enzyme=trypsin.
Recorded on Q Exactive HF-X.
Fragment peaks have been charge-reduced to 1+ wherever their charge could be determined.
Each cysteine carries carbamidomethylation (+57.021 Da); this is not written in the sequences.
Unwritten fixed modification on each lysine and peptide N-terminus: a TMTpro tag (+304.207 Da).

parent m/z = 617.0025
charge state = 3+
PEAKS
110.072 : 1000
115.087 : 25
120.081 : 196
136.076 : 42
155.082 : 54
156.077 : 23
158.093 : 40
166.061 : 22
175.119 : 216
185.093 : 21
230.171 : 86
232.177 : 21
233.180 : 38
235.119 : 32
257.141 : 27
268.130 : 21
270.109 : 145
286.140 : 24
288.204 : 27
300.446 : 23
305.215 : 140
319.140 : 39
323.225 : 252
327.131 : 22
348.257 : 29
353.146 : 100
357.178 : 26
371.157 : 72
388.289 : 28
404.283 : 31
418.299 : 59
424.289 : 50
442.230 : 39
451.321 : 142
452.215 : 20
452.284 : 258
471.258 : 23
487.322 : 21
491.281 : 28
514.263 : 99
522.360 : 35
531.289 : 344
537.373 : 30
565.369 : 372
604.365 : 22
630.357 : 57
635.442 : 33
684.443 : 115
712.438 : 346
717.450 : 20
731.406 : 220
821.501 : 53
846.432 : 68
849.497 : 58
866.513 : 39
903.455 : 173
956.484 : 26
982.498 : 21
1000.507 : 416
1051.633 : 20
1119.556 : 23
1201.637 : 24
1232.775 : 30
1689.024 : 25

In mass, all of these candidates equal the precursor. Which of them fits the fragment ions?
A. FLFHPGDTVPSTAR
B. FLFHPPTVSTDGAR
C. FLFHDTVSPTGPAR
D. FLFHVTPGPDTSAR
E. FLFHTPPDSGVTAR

A. How many b and y ions match? 11 for A, 7 for B, 6 for C, 6 for D and 6 for E.

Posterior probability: 99%
Ion assignments:
m/z 175.12: y1
m/z 531.29: y5
m/z 630.36: y6
m/z 731.41: y7
m/z 846.43: y8
m/z 903.46: y9
m/z 1000.51: y10
m/z 452.28: b1
m/z 565.37: b2
m/z 712.44: b3
m/z 849.50: b4
m/z 158.09: y1-17
m/z 514.26: y5-17
m/z 257.14: y5-18^2+
m/z 982.50: y10-18
m/z 1119.56: y11-18
m/z 1201.64: b8-18
m/z 424.29: a1
m/z 537.37: a2
m/z 684.44: a3
m/z 821.50: a4
m/z 155.08: int. PG
m/z 185.09: int. PS
m/z 235.12: int. HP
m/z 268.13: int. PST-18
m/z 270.11: int. PGD
m/z 286.14: int. PST
m/z 357.18: int. PSTA
m/z 371.16: int. PGDT
m/z 110.07: immonium H
m/z 120.08: immonium F
m/z 305.22: cleaved tag